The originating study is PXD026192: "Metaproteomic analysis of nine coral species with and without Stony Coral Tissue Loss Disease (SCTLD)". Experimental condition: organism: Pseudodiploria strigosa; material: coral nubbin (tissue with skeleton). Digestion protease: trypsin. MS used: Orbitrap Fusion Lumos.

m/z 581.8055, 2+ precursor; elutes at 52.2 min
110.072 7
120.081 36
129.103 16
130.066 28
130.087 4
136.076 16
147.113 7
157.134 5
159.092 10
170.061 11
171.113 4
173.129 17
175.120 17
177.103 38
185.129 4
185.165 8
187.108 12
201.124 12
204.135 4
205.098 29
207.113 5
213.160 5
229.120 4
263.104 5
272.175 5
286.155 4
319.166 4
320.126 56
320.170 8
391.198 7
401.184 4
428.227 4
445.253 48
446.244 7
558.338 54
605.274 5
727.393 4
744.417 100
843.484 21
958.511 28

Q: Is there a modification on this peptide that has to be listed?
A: No, nothing to report.

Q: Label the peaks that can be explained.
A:
y1 +R	175.120
y4 +GNV	445.253
y5 +L	558.338
y6 +W	744.417
y7 +V	843.484
y8 +D	958.511
b2 +GF	205.098
b3 +D	320.126
b5 +VW	605.274
y4-NH3	428.227
y6-NH3	727.393
b4-H2O	401.184
a2	177.103
internal LG	171.113
internal FD	263.104
internal VW	286.155
immonium F	120.081
immonium W	159.092

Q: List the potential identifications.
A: GFDVWLGNVR, probability 99%

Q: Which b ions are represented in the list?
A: b2, b3 and b5.

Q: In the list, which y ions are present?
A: y1, y4, y5, y6, y7 and y8.

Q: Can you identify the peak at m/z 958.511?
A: That peak, m/z 958.511, is y8: the last 8 residues (DVWLGNVR), charge 1+.

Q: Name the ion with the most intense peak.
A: The ion at m/z 744.417 is y6, corresponding to the last 6 residues (WLGNVR), charge 1+.